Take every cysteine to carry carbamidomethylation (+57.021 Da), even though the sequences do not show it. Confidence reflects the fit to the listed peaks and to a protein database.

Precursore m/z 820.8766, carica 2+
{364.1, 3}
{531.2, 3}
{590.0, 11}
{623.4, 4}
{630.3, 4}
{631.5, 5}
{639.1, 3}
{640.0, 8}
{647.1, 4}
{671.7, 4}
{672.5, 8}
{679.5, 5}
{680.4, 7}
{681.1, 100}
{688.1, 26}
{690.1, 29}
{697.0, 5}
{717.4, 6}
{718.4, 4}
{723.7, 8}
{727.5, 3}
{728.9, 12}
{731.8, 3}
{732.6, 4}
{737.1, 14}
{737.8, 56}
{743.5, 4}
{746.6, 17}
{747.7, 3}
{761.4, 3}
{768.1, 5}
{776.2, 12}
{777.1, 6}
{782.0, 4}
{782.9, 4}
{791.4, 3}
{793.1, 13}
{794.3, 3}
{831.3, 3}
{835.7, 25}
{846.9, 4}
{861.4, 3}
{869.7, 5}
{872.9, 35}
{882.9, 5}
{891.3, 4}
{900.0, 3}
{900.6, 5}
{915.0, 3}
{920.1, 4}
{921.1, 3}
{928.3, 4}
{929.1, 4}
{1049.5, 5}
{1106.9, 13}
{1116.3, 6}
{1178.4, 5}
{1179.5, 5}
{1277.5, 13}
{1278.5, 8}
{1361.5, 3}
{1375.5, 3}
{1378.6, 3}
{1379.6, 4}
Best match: DAQSFKQDEEVTLM - 0.99
Mods: none | Elemental formula: C69H109N17O27S | Calculated mass: 1639.7400 Da | Protein: Probable glutamate--tRNA ligase, cytoplasmic (gus1, O13775) | Order not fixed by the main ion series: D1-E9
Ions assigned: b12++ (690.1) | b13++ (746.6) | b11 (1277.5) | b10++ (590.0) | b11 M+1 (1278.5) | b9 (1049.5) | b10 (1178.4) | b10 M+1 (1179.5) | b5-H2O (531.2) | b12 (1378.6) | y3 (364.1)

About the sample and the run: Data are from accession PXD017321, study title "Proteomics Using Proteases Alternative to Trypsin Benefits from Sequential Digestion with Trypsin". Sample origin: Schizosaccharomyces pombe OY26. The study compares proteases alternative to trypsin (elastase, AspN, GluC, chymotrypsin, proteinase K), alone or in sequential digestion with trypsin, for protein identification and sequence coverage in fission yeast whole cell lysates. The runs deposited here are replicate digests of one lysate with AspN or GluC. Sample conditions: strain: oy26; material: whole cell lysate; extract: in-gel digest with AspN. For digestion, Asp-N was used. How were the spectra acquired? On LTQ Orbitrap Elite, using CID. Low-resolution MS/MS; allow 0.5 m/z on fragment masses.